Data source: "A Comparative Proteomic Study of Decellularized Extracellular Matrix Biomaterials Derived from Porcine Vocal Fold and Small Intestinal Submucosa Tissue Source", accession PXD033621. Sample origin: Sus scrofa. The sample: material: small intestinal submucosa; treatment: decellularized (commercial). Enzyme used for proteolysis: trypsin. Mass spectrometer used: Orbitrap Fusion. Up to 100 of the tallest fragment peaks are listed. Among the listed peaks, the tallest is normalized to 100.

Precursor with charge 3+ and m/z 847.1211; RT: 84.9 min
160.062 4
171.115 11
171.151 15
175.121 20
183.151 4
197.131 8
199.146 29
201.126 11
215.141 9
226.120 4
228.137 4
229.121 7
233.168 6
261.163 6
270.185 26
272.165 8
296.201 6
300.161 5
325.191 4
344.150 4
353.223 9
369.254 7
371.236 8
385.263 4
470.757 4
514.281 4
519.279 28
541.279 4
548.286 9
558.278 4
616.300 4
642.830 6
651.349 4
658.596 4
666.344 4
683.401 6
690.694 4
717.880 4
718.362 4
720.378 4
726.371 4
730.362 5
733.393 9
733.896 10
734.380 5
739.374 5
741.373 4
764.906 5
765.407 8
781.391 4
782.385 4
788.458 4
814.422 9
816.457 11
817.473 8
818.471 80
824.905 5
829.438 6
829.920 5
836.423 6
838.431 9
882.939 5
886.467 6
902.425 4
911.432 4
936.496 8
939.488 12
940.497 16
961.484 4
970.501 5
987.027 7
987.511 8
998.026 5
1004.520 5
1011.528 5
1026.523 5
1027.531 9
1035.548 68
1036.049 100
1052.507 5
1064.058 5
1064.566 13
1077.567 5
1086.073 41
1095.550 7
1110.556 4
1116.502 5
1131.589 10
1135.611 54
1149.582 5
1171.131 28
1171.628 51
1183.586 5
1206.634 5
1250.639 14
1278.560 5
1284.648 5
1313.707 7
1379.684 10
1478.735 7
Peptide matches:
1) VVAVTPTTLELNW[+31.9898]LRPQAEVDR: uncertain
Neutral mass: 2538.341 Da
Peak labels:
171.15 a2
175.12 y1
199.15 b2
270.19 b3
272.17 AVT internal
300.16 TPT internal
344.15 EVD internal
369.25 b4
371.24 VAVT internal
642.83 y10-NH3++
651.35 y10++
764.91 y12++
814.42 y7
829.44 y13++
936.50 y15++
987.03 y16++
1035.55 y17++
1036.05 y17++ 13C
1077.57 y18-NH3++
1086.07 y18++
1135.61 y19++
1171.13 y20++
1171.63 y20++ 13C
1284.65 y10-NH3